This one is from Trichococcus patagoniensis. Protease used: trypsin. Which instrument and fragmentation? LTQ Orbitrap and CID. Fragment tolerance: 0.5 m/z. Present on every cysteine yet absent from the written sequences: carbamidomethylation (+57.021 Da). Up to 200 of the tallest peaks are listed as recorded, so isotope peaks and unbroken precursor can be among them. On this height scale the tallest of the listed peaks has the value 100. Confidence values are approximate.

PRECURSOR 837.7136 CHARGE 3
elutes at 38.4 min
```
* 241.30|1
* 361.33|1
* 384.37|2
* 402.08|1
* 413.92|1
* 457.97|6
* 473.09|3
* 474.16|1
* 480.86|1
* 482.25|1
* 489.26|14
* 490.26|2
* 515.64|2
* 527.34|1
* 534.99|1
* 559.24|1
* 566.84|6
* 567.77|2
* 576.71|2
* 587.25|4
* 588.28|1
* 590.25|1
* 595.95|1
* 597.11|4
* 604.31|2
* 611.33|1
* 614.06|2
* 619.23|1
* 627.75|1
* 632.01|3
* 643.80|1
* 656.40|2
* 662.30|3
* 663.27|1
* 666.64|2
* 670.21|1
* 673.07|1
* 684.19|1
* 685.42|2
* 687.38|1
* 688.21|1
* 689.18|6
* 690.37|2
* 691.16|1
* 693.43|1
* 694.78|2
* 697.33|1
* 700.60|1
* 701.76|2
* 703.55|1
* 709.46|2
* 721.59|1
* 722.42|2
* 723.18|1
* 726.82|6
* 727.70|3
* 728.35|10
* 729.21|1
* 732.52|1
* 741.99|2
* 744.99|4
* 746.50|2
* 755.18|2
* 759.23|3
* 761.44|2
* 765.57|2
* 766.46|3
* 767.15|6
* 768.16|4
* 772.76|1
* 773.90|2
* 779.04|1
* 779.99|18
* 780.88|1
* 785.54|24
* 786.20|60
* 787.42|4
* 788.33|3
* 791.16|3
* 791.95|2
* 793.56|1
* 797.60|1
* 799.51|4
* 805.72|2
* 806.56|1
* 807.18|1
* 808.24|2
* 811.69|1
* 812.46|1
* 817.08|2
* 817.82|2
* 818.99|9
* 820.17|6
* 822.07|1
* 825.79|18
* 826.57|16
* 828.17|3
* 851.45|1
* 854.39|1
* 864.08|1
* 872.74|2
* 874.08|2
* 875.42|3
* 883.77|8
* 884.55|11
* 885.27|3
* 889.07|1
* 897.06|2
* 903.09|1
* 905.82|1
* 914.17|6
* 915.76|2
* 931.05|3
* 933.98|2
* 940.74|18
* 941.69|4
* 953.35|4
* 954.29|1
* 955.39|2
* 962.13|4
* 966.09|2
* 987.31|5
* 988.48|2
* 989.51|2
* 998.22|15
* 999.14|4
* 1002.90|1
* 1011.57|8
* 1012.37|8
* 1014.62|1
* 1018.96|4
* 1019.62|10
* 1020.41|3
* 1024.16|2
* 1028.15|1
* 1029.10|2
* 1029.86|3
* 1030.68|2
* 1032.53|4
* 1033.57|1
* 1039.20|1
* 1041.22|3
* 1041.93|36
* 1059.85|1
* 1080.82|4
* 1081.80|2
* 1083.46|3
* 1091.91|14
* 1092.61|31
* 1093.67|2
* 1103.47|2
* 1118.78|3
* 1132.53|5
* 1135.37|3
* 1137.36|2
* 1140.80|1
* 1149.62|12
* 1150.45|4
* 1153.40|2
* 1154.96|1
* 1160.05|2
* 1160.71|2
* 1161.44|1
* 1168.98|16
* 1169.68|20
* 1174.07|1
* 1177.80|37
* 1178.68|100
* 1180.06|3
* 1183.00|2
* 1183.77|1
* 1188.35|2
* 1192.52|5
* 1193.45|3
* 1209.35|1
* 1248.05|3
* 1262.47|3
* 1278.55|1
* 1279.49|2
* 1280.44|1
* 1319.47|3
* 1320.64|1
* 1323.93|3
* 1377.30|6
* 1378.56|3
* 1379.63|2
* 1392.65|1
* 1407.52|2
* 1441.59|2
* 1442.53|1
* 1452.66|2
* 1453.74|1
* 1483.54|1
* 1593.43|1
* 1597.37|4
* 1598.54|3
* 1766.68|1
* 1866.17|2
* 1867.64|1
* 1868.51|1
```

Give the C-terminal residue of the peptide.
Arginine (R)

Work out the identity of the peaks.
489.26: y4+
490.26: y4+ iso1
587.25: y5-NH3+
588.28: y5-NH3+ iso1
604.31: y5+
726.82: y11++
728.35: y18+++ or b8-NH3+
741.99: b14++
779.99: b21+++ or y20-H2O+++
799.51: b15++
818.99: y21+++
825.79: y13-H2O++ or y13-NH3++
940.74: y15++
998.22: y16++
1011.57: y8-H2O+ or b18++
1041.93: y17++
1091.91: y18++
1149.62: y19++
1168.98: b21++ or y20-H2O++
1177.80: y20++
1192.52: y9+
1193.45: y9+ iso1
1319.47: b13+
1320.64: b13+ iso1
1452.66: y11+
1453.74: y11+ iso1

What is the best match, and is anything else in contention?
1) GVGDTSDIVSKEMYDFYDKGER	very strong

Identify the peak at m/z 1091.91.
The peak at m/z 1091.91 is assigned to y18++, which represents the last 18 residues (TSDIVSKEMYDFYDKGER), charge 2+.

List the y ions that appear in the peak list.
y4, y5, y9, y11, y15, y16, y17, y18, y19, y20 and y21.

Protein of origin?
Histidine--tRNA ligase (hisS, A0A2T5IKC9), residues 52 to 73.

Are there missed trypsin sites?
2, on the C-terminal side of K11 and K19.